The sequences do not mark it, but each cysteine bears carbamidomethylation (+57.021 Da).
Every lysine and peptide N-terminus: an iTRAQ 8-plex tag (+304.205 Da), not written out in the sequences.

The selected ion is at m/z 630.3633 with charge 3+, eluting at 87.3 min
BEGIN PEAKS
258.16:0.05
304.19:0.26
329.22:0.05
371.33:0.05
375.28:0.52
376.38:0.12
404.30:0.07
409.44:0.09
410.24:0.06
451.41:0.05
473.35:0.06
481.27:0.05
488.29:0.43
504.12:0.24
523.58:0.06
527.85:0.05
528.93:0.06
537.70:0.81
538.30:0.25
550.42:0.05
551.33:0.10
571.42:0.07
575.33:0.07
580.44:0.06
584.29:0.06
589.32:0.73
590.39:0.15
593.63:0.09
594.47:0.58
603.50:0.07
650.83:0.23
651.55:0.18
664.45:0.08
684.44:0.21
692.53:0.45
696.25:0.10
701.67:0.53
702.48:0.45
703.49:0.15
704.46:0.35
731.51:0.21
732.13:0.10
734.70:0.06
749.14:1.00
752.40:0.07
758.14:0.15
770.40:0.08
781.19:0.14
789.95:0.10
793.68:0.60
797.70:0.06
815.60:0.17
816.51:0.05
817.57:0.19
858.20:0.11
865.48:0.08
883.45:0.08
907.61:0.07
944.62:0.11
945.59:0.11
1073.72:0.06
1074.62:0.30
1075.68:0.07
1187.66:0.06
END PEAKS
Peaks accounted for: [(304.19, "y2"), (375.28, "y3"), (488.29, "y4"), (589.32, "y5"), (702.48, "y6"), (815.60, "y7"), (944.62, "y8"), (593.63, "y10^2"), (575.33, "b3"), (704.46, "b4"), (817.57, "b5"), (409.44, "b5^2"), (945.59, "b6"), (1074.62, "b7"), (537.70, "b7^2"), (1187.66, "b8"), (594.47, "b8^2"), (650.83, "b9^2"), (701.67, "b10^2"), (758.14, "b11^2"), (793.68, "b12^2"), (858.20, "b13^2"), (571.42, "y5-18"), (527.85, "y9-18^2"), (692.53, "b10-18^2"), (749.14, "b11-18^2"), (684.44, "y6-18 or y12-18^2"), (590.39, "y5+i"), (703.49, "y6+i"), (816.51, "y7+i"), (1075.68, "b7+i")]
Call: AQAELQELLTIAER
Confidence: probable, 90%
Also possible: n/a
Formula: C75[13C]7H141N22[15N]O27; Theoretical neutral mass: 1888.0572 Da; Bond coverage: 11 of 13; Residues the ladder does not order: A1-A3

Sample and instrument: Origin (species): Rattus rattus. Experimental condition: material: INS-1E insulinoma cells; strain: INS-1E. Digestion was done with trypsin. Acquisition details: instrument LTQ Orbitrap Velos, fragmentation CID. Fragment m/z values are accurate only to about 0.5.